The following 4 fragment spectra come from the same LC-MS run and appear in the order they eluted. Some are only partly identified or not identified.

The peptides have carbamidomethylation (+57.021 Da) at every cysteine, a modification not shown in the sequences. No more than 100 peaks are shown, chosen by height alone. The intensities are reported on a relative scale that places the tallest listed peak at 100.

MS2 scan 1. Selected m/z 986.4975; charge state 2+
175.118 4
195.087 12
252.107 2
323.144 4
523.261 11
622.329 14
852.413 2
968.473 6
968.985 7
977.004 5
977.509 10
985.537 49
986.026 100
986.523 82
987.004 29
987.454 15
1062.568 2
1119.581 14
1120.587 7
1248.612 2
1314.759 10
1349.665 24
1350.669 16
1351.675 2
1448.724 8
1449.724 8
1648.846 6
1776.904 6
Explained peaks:
y1: 175.118
b2: 195.087
b3: 252.107
b4: 323.144
b6: 523.261
b7: 622.329
b9: 852.413
p-H2O^2: 977.004
p-H2O^2+i: 977.509
y9: 1062.568
y10: 1119.581
y10+i: 1120.587
y11: 1248.612
y12: 1349.665
y12+i: 1350.669
y12+2i: 1351.675
y13: 1448.724
y13+i: 1449.724
y15: 1648.846
y17: 1776.904
Possible identities: {"GHGASLVTEGPYSIEQLGR isolated at M+1": "high, 99%"}
PTMs: none | Bond coverage: 9 of 18 | Species: Pseudomonas putida

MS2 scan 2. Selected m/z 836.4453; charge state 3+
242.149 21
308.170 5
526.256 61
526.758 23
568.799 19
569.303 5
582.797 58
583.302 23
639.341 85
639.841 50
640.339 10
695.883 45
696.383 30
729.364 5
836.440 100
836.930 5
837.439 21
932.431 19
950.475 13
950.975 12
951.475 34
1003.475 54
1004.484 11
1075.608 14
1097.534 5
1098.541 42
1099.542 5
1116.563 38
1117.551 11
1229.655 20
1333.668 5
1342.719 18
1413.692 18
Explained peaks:
internal HGI: 308.170
b9^2: 526.256
b9^2+i: 526.758
b10^2: 582.797
b10^2+i: 583.302
b11^2: 639.341
b11^2+i: 639.841
b11^2+2i: 640.339
b12^2: 695.883
b12^2+i: 696.383
b6: 729.364
y9: 932.431
y10: 1003.475
y10+i: 1004.484
y11-H2O: 1098.541
y11-H2O+i: 1099.542
y11: 1116.563
y12: 1229.655
y13: 1342.719
Possible identities: {"LRALCDQHGILLIADEVQTGAGR isolated at M+1": "fairly high, 90%"}
PTMs: only the fixed ones | Bond coverage: 7 of 22 | Species: Pseudomonas putida

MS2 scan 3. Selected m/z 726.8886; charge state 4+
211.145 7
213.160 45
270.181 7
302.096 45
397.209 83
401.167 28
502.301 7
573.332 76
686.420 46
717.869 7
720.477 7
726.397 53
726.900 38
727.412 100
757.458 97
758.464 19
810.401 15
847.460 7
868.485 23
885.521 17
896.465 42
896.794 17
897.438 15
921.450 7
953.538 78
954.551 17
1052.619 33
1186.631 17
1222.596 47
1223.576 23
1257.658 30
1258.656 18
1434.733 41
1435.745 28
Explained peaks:
internal IP: 211.145
b2: 213.160
b3: 270.181
internal PIAD: 397.209
y4: 502.301
y5: 573.332
y6: 686.420
b14^2: 717.869
y7: 757.458
y7+i: 758.464
y8-NH3: 868.485
y8: 885.521
y10: 1186.631
y11: 1257.658
y11+i: 1258.656
b14: 1434.733
b14+i: 1435.745
Possible identities: {"VLGMIPHATLESGQPIADWQALAQQVK isolated at M+3": "fairly high, 90%"}
PTMs: none | Bond coverage: 10 of 26 | Species: Pseudomonas putida

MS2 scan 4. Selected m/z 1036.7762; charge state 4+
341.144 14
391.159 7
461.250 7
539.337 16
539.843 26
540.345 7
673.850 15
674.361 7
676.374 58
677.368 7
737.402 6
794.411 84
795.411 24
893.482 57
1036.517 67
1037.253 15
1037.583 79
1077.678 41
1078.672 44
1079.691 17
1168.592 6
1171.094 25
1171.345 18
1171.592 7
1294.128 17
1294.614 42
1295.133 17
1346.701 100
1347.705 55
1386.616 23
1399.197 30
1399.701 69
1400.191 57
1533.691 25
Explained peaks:
internal PGDA: 341.144
y4: 461.250
y13^2: 673.850
y6: 737.402
y7: 794.411
y7+i: 795.411
y8: 893.482
b24^2: 1294.128
y24-H2O^2: 1294.614
y24-NH3^2: 1295.133
y13: 1346.701
y13+i: 1347.705
b26^2: 1399.197
b26^2+i: 1399.701
Possible identities: {"TGKRGDIQIQGVGNLLTQMAGCCQPLPGDAIVGYITQGR isolated at M+1": "low, 55%"}

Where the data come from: The sample under study is from Pseudomonas putida KT2440. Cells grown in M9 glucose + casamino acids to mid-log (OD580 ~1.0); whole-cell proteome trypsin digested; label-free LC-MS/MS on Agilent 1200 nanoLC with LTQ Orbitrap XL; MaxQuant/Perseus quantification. Sample conditions: strain: PaW85 (KT2440 isogenic); material: whole cells; genotype: rluA deletion; medium: M9 glucose + casamino acids; time: mid-log phase. The sample was digested using trypsin. The experiment used LTQ Orbitrap XL as its mass spectrometer.